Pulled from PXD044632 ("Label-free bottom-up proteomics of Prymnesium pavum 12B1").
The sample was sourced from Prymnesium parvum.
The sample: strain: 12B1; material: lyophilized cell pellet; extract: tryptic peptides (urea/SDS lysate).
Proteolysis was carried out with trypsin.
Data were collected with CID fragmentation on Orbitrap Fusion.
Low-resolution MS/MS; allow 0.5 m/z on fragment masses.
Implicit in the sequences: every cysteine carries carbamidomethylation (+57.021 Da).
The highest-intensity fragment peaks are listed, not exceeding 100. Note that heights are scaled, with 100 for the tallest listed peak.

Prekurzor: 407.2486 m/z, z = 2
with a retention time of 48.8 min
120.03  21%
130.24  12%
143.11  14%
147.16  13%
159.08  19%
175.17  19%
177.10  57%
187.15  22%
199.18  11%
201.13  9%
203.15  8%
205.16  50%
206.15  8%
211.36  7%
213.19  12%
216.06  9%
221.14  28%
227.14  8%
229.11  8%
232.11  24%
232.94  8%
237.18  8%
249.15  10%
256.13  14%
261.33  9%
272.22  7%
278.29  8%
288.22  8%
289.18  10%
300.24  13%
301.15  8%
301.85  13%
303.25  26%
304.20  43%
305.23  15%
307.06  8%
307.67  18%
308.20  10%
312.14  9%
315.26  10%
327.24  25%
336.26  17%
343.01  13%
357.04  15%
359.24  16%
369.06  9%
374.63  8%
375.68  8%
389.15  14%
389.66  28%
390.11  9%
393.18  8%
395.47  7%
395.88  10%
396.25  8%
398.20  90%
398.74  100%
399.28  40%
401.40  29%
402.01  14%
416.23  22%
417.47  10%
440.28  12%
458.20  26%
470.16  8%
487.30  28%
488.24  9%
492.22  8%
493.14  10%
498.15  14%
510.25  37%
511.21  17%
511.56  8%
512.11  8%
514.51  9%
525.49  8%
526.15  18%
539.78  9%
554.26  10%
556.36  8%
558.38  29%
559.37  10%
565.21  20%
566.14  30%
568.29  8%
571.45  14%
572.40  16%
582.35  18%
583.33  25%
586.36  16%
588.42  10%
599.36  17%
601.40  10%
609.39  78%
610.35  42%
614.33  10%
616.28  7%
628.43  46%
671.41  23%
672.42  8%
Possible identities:
  AALAALAGR, 99%
Chemical formula: C35H64N12O10; Theoretical neutral mass: 812.4868 Da; Precursor mass error: -5.1 ppm; Matched intensity: 15%; Backbone bonds with an ion: 7 of 8; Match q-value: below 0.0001; Taxon: Prymnesium parvum
Peaks accounted for: 175.17 y1 +R, 232.11 y2 +G, 303.25 y3 +A, 416.23 y4 +L, 487.30 y5 +A, 558.38 y6 +A, 671.41 y7 +L, 143.11 b2 +AA, 256.13 b3 +L, 327.24 b4 +A, 582.35 b7 +ALA, 488.24 y5 13C, 559.37 y6 13C, 672.42 y7 13C